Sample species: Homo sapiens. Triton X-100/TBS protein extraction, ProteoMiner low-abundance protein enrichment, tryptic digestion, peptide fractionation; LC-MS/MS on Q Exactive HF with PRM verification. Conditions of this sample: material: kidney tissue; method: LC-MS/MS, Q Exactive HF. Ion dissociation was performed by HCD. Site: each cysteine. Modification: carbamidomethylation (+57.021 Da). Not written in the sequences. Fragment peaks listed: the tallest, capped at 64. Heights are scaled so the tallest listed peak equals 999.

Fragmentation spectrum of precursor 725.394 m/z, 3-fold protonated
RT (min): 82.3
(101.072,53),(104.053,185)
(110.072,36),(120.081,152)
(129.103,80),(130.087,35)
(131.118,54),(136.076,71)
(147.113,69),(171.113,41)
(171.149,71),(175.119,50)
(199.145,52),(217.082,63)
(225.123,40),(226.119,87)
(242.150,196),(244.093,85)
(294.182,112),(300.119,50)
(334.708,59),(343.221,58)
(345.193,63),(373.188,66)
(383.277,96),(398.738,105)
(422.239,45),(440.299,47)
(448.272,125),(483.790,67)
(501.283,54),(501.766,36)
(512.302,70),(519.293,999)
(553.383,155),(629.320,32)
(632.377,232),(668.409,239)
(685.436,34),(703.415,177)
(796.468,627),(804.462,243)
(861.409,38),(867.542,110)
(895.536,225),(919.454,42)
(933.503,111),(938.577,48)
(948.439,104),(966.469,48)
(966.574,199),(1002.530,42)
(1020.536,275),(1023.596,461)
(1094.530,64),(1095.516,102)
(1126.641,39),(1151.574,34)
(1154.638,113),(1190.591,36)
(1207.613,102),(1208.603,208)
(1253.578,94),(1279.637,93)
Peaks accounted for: 147.11 is y1 +K; 294.18 is y2 +F; 422.24 is y4 +GA; 519.29 is y5 +P; 632.38 is y6 +L; 703.42 is y7 +A; 804.46 is y8 +T; 933.50 is y9 +E; 1020.54 is y10 +S; 1151.57 is y11 +M; 1208.60 is y12 +G; 1279.64 is y13 +A; 383.28 is b3 +RII; 440.30 is b4 +G; 553.38 is b5 +L; 668.41 is b6 +D; 334.71 is b6++; 796.47 is b7 +Q; 398.74 is b7++; 895.54 is b8 +V; 448.27 is b8++; 966.57 is b9 +A; 483.79 is b9++; 1023.60 is b10 +G; 512.30 is b10++; 1154.64 is b11 +M; 129.10 is y1-H2O; 130.09 is y1-NH3; 1002.53 is y10-H2O; 501.77 is y10-H2O++; 1190.59 is y12-H2O; 867.54 is a8; 938.58 is a9; 1126.64 is a11; 171.11 is internal-IG; 217.08 is internal-SE; 226.12 is internal-PGA; 244.09 is internal-DQ; 373.19 is internal-PGAF; 101.07 is immonium Q; 104.05 is immonium M; 120.08 is immonium F
Top hit: RIIGLDQVAGMSETALPGAFK
Est. probability: 0.99
Modifications: none
Formula: C96H160N26O29S
Theoretical neutral mass: 2173.1565 Da
Explained intensity: 81%
Bond coverage: 17 of 20
Source protein: Myosin-9 (MYH9, P35579)
Protein positions: 617-637
Species: Homo sapiens
Stretches of unproven order: R1-I3, G18-A19